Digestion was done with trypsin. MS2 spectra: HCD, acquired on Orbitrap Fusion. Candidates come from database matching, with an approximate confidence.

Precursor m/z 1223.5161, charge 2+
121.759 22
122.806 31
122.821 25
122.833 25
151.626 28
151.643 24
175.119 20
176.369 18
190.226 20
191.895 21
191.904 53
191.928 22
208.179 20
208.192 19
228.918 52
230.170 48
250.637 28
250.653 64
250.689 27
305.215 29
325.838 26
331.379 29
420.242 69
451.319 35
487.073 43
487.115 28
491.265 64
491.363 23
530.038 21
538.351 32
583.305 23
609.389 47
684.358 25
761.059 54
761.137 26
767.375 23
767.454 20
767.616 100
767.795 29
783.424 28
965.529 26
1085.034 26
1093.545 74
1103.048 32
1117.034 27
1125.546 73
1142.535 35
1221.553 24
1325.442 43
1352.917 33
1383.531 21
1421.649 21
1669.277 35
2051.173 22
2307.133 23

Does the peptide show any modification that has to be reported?
Yes; a TMTpro tag on the N-terminus, phosphorylation on S5, phosphorylation on S8, oxidation on M10 and a TMTpro tag on K15.

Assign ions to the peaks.
451.319 is y1 +K[TMTpro]; 538.351 is y2 +S; 609.389 is y3 +A; 1383.531 is y9; 420.242 is b1 +[TMTpro]-D; 583.305 is b2 +Y; 684.358 is b3 +T; 783.424 is b4 +V; 965.529 is b6-H3PO4; 305.215 is whole tag

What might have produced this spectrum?
[TMTpro]-DYTVS[Phospho]LDS[Phospho]DM[Oxidation]DDASK[TMTpro]
Chance of being right: 99%
Competing matches: -

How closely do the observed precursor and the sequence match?
theoretical_mz=1223.5169; error=-0.7 ppm.

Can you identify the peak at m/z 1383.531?
The peak at m/z 1383.531 belongs to y9, i.e. the last 9 residues (DSDMDDASK), charge 1+.

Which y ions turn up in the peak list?
y1, y2, y3 and y9.

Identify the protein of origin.
Calmodulin-regulated spectrin-associated protein 2 (Camsap2, Q8C1B1), residues 616 to 630.